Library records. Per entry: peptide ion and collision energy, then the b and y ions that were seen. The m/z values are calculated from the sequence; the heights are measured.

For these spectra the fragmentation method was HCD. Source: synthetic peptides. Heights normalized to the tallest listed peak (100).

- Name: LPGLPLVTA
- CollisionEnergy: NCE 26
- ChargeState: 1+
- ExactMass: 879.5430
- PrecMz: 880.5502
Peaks
191.103;1.2 (y_2)
211.144;17.2 (b_2)
268.166;19.9 (b_3)
290.171;6.3 (y_3)
381.250;25.1 (b_4)
403.255;0.6 (y_4)
478.302;14.7 (b_5)
500.308;100.0 (y_5)
591.386;23.2 (b_6)
613.392;3.5 (y_6)
670.413;1.6 (y_7)
690.455;59.5 (b_7)
767.466;17.2 (y_8)
791.503;11.0 (b_8)
END

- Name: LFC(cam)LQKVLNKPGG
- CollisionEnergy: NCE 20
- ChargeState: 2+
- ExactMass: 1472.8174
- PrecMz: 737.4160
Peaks
230.114;100.0 (y_3)
261.160;6.0 (b_2)
358.208;16.1 (y_4)
421.190;21.2 (b_3)
472.251;19.5 (y_5)
534.274;16.6 (b_4)
585.336;23.6 (y_6)
607.340;50.6 (y_11²⁺)
622.863;23.7 (b_10²⁺)
662.333;16.7 (b_5)
680.874;7.4 (y_12²⁺)
684.404;13.0 (y_7)
790.428;7.9 (b_6)
812.499;14.4 (y_8)
940.557;11.8 (y_9)
1002.581;19.3 (b_8)
1053.641;3.9 (y_10)
1116.623;17.5 (b_9)
1213.672;5.7 (y_11)
1244.718;59.4 (b_10)
END

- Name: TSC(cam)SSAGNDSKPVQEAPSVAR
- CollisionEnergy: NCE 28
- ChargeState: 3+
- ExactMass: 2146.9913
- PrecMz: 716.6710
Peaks
175.119;13.3 (y_1)
189.087;19.7 (b_2)
265.158;5.2 (y_5²⁺)
349.118;12.4 (b_3)
436.150;6.7 (b_4)
527.288;23.9 (y_10²⁺)
529.309;40.1 (y_5)
591.336;7.4 (y_11²⁺)
634.852;23.5 (y_12²⁺)
692.365;13.7 (y_13²⁺)
710.312;73.5 (b_14²⁺)
729.389;17.6 (y_7)
749.386;17.2 (y_14²⁺)
774.833;5.1 (b_15²⁺)
777.897;100.0 (y_15²⁺)
813.416;69.2 (y_16²⁺)
856.932;84.6 (y_17²⁺)
857.448;83.1 (y_8)
900.448;96.6 (y_18²⁺)
980.463;31.9 (y_19²⁺)
1053.569;46.1 (y_10)
1419.617;6.7 (b_14)
END

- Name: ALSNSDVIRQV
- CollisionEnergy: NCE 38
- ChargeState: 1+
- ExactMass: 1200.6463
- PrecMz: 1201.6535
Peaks
515.330;47.4 (y_4)
588.262;48.4 (b_6)
614.398;100.0 (y_5)
687.331;28.4 (b_7)
956.516;53.2 (b_9)
1084.575;50.0 (b_10)
END

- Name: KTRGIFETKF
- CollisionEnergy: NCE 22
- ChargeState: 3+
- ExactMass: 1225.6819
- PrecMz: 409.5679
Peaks
166.086;100.0 (y_1)
222.140;0.7 (b_4²⁺)
230.150;20.1 (b_2)
278.682;5.2 (b_5²⁺)
294.181;6.6 (y_2)
336.174;12.2 (y_5²⁺)
352.216;10.0 (b_6²⁺)
392.716;1.4 (y_6²⁺)
395.229;25.7 (y_3)
416.737;26.8 (b_7²⁺)
467.261;27.8 (b_8²⁺)
499.277;5.4 (y_8²⁺)
524.271;14.6 (y_4)
531.309;85.9 (b_9²⁺)
549.801;99.9 (y_9²⁺)
556.357;5.9 (b_5)
671.340;10.6 (y_5)
703.425;3.6 (b_6)
832.468;9.0 (b_7)
933.515;10.9 (b_8)
END

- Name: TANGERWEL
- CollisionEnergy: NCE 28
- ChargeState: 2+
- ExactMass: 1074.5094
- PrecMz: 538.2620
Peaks
132.102;25.0 (y_1)
173.092;36.1 (b_2)
452.220;2.6 (y_7²⁺)
472.715;5.5 (b_8²⁺)
603.325;6.4 (y_4)
629.300;4.1 (b_6)
732.367;7.0 (y_5)
789.389;36.2 (y_6)
815.379;8.9 (b_7)
903.432;100.0 (y_7)
944.422;12.2 (b_8)
974.469;8.6 (y_8)
END

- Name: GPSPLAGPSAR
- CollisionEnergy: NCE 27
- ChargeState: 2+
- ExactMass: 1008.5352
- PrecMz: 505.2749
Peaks
155.081;15.4 (b_2)
175.119;1.5 (y_1)
242.114;23.1 (b_3)
244.135;0.1 (y_5²⁺)
246.156;0.4 (y_2)
279.653;0.1 (y_6²⁺)
333.188;0.5 (y_3)
336.195;0.9 (y_7²⁺)
339.166;1.9 (b_4)
384.722;100.0 (y_8²⁺)
428.238;8.9 (y_9²⁺)
430.241;9.5 (y_4)
452.250;4.6 (b_5)
476.764;2.8 (y_10²⁺)
487.262;40.0 (y_5)
523.287;9.1 (b_6)
558.299;46.0 (y_6)
580.309;2.0 (b_7)
671.383;12.6 (y_7)
768.436;46.5 (y_8)
835.431;0.3 (b_10)
855.468;23.3 (y_9)
END

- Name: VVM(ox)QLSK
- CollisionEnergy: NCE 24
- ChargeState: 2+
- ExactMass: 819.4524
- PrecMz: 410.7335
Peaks
147.113;3.8 (y_1)
199.144;28.9 (b_2)
234.145;9.5 (y_2)
311.665;2.8 (y_5²⁺)
346.180;3.7 (b_3)
347.229;2.7 (y_3)
361.199;18.4 (y_6²⁺)
474.238;2.3 (b_4)
475.287;7.2 (y_4)
587.322;2.6 (b_5)
622.323;100.0 (y_5)
674.354;0.8 (b_6)
721.391;31.4 (y_6)
END

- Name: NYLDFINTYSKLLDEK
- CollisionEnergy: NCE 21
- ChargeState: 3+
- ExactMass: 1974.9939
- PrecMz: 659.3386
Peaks
147.113;0.5 (y_1)
276.155;5.6 (y_2)
278.114;22.8 (b_2)
391.198;10.1 (b_3)
506.225;1.0 (b_4)
605.819;4.3 (y_10²⁺)
662.361;7.6 (y_11²⁺)
735.896;9.4 (y_12²⁺)
736.875;2.0 (b_12²⁺)
793.409;48.0 (y_13²⁺)
793.417;48.0 (b_13²⁺)
849.951;100.0 (y_14²⁺)
931.483;3.8 (y_15²⁺)
END